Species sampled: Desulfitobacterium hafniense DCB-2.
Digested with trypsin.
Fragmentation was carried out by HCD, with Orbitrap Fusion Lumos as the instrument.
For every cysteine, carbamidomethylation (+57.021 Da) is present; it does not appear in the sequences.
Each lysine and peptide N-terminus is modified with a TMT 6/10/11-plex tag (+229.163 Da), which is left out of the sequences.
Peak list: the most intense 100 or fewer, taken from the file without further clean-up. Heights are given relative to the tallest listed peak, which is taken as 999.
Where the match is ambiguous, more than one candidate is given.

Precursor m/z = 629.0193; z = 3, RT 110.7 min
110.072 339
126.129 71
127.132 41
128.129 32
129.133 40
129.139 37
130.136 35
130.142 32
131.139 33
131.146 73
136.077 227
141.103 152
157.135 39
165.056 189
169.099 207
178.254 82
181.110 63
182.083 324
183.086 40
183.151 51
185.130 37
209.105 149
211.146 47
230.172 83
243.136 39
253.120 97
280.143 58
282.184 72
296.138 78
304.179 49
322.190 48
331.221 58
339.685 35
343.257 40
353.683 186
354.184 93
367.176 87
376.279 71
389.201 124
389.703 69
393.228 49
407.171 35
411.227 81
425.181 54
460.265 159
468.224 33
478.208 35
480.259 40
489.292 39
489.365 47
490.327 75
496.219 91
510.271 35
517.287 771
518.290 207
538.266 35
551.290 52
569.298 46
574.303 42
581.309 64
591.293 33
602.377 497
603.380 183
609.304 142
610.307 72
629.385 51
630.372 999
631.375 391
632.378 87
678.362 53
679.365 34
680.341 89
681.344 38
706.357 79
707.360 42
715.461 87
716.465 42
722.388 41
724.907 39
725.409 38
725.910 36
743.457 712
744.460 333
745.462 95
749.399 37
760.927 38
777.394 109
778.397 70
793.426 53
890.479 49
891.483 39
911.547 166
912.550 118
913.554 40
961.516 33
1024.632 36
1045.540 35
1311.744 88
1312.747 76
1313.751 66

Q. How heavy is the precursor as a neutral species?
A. (m/z − 1.00728) × 3 = 1884.036 Da.

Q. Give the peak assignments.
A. 110.072: H immonium, 126.129: reporter, 127.132: reporter, 128.129: reporter, 129.133: reporter, 129.139: reporter, 130.136: reporter, 130.142: reporter, 131.139: reporter, 131.146: reporter, 136.077: Y immonium, 141.103: internal PA-CO, 157.135: internal AL-CO, 169.099: internal PA, 181.110: internal AH-CO, 182.083: y1, 183.086: y1 M+1, 183.151: internal LP-CO, 185.130: internal AL, 209.105: internal AH, 211.146: internal LP, 230.172: cleaved tag, 243.136: internal LE, 253.120: y2, 280.143: internal AHA, 282.184: internal LPA, 296.138: internal SAH, 322.190: internal HAL, 331.221: b1, 367.176: internal SAHA, 393.228: internal AHAL, 411.227: internal PALE, 425.181: internal ESAH, 460.265: b2, 489.292: a3, 517.287: b3, 518.290: b3 M+1, 569.298: internal PALESA, 574.303: y5, 715.461: a5, 716.465: a5 M+1, 724.907: b12++, 725.409: b12++ M+1, 725.910: b12++ M+2, 743.457: b5, 744.460: b5 M+1, 745.462: b5 M+2, 911.547: b7, 912.550: b7 M+1, 913.554: b7 M+2, 1024.632: b8, 1045.540: y10, 1311.744: b11, 1312.747: b11 M+1, 1313.751: b11 M+2

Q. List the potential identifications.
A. TEGILPALESAHALAY, probability 0.99

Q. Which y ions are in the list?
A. y1, y2, y5 and y10.

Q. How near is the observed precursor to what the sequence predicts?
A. By calculation the m/z is 629.0138, which means an error of +8.7 ppm.

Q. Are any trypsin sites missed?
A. Zero.